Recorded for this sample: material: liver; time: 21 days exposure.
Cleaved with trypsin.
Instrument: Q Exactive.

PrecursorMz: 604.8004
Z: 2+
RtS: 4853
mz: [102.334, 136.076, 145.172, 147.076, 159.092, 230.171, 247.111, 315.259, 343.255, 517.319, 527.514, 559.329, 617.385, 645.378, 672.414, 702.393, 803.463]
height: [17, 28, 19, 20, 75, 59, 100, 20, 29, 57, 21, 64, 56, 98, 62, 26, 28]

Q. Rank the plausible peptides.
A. [TMT6plex]-ISSQWMPM [95%]

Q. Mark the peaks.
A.
Imm-W: 159.092
whole tag: 230.171
y2: 247.111
a1: 315.259
b1: 343.255
b3: 517.319
a4: 617.385
b4: 645.378

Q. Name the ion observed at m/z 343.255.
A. The peak at m/z 343.255 is assigned to b1, which represents the first residue (I), charge 1+.